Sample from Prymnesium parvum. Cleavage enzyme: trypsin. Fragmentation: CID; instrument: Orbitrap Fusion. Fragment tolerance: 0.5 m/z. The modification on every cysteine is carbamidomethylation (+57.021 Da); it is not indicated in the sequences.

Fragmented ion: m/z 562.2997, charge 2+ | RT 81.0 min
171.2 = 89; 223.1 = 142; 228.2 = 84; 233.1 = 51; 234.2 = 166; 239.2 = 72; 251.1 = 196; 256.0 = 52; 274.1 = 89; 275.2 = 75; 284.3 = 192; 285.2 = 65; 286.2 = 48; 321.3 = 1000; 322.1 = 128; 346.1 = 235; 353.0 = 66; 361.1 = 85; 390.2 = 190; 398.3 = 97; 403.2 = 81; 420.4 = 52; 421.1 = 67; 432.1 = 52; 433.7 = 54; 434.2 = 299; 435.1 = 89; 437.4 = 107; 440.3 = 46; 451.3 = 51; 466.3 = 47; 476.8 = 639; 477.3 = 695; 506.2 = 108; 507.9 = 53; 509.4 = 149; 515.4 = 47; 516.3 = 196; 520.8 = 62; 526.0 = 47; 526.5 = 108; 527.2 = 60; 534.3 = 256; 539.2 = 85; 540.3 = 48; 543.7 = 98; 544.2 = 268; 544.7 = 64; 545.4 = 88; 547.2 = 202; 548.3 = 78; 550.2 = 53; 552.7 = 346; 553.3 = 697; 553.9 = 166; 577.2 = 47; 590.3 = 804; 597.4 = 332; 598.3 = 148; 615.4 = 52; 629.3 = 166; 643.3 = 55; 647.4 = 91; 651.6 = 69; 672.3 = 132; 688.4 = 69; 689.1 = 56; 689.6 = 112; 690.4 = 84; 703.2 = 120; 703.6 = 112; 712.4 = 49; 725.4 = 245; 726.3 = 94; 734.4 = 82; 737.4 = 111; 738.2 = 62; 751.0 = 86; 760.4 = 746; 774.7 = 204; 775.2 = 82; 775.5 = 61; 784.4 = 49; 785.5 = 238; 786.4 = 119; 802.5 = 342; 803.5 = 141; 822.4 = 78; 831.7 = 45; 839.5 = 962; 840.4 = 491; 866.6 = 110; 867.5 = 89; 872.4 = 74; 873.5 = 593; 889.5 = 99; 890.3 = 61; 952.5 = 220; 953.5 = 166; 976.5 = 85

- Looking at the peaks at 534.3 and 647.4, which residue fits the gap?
  A difference of 113.1 is observed; it matches leucine or isoleucine (L/I), residue mass 113.1.

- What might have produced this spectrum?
  1. YSIGLLSDAGK | firm, 99%

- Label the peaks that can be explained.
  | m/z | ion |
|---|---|
| 275.2 | y3 |
| 390.2 | y4 |
| 477.3 | y5 |
| 239.2 | y5 2+ |
| 590.3 | y6 |
| 703.6 | y7 |
| 760.4 | y8 |
| 873.5 | y9 |
| 437.4 | y9 2+ |
| 251.1 | b2 |
| 421.1 | b4 |
| 534.3 | b5 |
| 647.4 | b6 |
| 734.4 | b7 |
| 233.1 | b2-H2O |
| 346.1 | b3-H2O |
| 403.2 | b4-H2O |
| 516.3 | b5-H2O |
| 629.3 | b6-H2O |
| 223.1 | a2 |
| 553.3 | prec-H2O 2+ |

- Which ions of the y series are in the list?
  y3, y4, y5, y6, y7, y8 and y9.